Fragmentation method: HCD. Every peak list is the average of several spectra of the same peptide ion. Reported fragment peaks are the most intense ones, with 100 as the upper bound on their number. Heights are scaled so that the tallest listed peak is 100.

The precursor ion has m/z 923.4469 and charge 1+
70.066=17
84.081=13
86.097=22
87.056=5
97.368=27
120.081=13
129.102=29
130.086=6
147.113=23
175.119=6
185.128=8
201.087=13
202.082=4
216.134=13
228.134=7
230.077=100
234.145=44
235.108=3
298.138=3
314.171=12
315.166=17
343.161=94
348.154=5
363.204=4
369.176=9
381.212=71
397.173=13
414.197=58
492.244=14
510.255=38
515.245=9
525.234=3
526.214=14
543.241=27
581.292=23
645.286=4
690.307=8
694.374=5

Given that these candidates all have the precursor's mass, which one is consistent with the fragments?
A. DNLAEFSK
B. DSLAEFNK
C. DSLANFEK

Choose A, DNLAEFSK. In terms of matched b and y ions, the counts are 11 for A, 1 for B and 1 for C.

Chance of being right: 99%
Marked peaks:
imm(K-NH3)	84.081
imm(L/I)	86.097
imm(N)	87.056
imm(F)	120.081
y1-H2O+	129.102
y1+	147.113
int LA	185.128
int AE	201.087
a2+	202.082
y2-H2O+	216.134
int NL	228.134
b2+	230.077
y2+	234.145
int FS	235.108
int LAE	314.171
a3+	315.166
b3+	343.161
int AEF	348.154
y3-H2O+	363.204
y3+	381.212
b4-NH3+	397.173
b4+	414.197
y4-H2O+	492.244
y4+	510.255
a5+	515.245
b5-H2O+	525.234
b5-NH3+	526.214
b5+	543.241
y5+	581.292
b6+	690.307
y6+	694.374